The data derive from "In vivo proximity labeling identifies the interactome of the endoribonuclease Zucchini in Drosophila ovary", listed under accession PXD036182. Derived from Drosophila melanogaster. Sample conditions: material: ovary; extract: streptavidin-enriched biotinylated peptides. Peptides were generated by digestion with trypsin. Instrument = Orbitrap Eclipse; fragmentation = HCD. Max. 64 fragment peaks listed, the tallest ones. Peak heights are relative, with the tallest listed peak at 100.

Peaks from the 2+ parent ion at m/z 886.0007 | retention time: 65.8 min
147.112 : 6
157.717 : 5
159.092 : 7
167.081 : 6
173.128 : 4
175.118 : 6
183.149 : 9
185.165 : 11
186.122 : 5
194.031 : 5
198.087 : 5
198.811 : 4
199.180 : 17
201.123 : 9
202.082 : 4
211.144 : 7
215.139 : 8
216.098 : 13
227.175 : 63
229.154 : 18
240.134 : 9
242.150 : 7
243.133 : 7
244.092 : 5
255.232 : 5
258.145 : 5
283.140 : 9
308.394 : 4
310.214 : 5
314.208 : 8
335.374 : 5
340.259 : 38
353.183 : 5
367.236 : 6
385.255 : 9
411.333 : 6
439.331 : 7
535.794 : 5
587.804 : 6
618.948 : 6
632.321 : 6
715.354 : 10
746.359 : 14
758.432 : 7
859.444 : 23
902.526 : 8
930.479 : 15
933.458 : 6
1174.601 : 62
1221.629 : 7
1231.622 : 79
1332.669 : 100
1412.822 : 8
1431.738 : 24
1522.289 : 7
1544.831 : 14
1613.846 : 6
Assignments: 175.118 (y1) | 385.255 (y3) | 632.321 (y5) | 746.359 (y6) | 859.444 (y7) | 930.479 (y8) | 1174.601 (y10) | 587.804 (y10(2+)) | 1231.622 (y11) | 1332.669 (y12) | 1431.738 (y13) | 1544.831 (y14) | 227.175 (b2) | 340.259 (b3) | 439.331 (b4) | 199.180 (a2) | 411.333 (a4) | 173.128 (internal VT-28) | 183.149 (internal PL-28) | 201.123 (internal VT) | 202.082 (internal NS) | 211.144 (internal PL) | 240.134 (internal VTG-18) | 258.145 (internal VTG) | 314.208 (internal LVT)
Matches:
1) LLLVTGPFALNSC[+57.0215]PLR (high)
Molecular formula: C81H135N21O21S | Monoisotopic mass: 1769.9862 Da | Mass error: +0.4 ppm | Explained intensity: 71% | Bond coverage: 11 of 15 | Protein: Large ribosomal subunit protein eL6 (RpL6, Q9V9W3) | Specificity: one end was not made by the enzyme | Order not shown by the fragments: P7-F8, S12-C13, P14-L15